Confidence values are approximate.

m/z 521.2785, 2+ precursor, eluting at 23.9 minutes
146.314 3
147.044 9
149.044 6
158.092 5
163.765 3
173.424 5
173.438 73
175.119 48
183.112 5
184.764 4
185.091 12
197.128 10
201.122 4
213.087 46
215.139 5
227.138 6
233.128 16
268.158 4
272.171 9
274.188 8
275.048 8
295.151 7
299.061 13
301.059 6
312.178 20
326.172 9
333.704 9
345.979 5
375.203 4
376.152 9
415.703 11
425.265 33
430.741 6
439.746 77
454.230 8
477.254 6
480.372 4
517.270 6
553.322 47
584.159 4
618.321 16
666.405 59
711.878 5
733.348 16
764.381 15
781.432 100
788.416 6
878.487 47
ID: YPDLQIHR (99%)
Modifications: none
Molecular formula: C47H72N14O13
Monoisotopic mass: 1040.5403 Da
Matched intensity: 67%
Bonds covered: 7 of 7
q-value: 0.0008
Protein match: Ribonuclease R (rnr, Q185A2)
Protein's organism: Clostridioides difficile
Measured neutral mass: 1040.542 Da
Stretches of unproven order: none
Ion assignments: 158.092 y1-NH3, 175.119 y1, 185.091 int(PD-CO), 213.087 int(PD), 233.128 a2, 295.151 y2-NH3, 312.178 y2, 326.172 int(PDL), 333.704 y5++, 376.152 b3, 425.265 y3, 430.741 y7-H2O++, 439.746 y7++, 454.230 int(PDLQ), 553.322 y4, 666.405 y5, 781.432 y6, 878.487 y7

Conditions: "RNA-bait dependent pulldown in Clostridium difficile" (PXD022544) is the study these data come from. Source species: Clostridioides difficile 630. Sample conditions: strain: 630; material: cell lysate; extract: RNA-bait pull-down eluate (streptavidin beads). The protein sample was treated with trypsin for digestion. How were the spectra acquired? On Orbitrap Fusion, using HCD.